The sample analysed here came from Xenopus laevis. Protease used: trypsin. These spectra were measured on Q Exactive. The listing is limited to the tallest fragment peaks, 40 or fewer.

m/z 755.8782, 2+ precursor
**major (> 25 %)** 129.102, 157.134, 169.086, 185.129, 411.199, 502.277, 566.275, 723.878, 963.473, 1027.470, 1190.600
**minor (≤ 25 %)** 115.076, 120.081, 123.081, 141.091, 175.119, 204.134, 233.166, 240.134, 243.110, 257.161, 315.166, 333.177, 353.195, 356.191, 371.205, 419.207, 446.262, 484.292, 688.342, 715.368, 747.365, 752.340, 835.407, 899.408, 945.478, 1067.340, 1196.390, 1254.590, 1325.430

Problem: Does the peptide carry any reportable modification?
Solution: Yes. The peptide carries the following: oxidation on M11.

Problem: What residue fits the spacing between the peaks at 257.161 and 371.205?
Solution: A gap of 114.044 fits asparagine (N), residue mass 114.043.

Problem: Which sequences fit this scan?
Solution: KQNIQFADFPM(ox)R (prob. 99%)

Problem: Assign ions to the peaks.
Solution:
m/z 175.119: y(1) +R
m/z 419.207: y(3) +PM(ox)
m/z 566.275: y(4) +F
m/z 752.340: y(6) +AD
m/z 899.408: y(7) +F
m/z 1027.470: y(8) +Q
m/z 1254.590: y(10) +NI
m/z 257.161: b(2) +KQ
m/z 371.205: b(3) +N
m/z 484.292: b(4) +I
m/z 945.478: b(8)
m/z 502.277: y(4)-CH4SO
m/z 688.342: y(6)-CH4SO
m/z 835.407: y(7)-CH4SO
m/z 963.473: y(8)-CH4SO
m/z 1190.600: y(10)-CH4SO
m/z 240.134: b(2)-NH3
m/z 353.195: b(3)-H2O
m/z 723.878: p-CH4SO(2+)
m/z 747.365: p-NH3(2+)
m/z 356.191: int. QNI
m/z 120.081: imm(F)

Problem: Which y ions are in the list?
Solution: y1, y3, y4, y6, y7, y8 and y10.

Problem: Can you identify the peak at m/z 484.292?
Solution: The signal at m/z 484.292 corresponds to b(4), namely the first 4 residues (KQNI), charge 1+.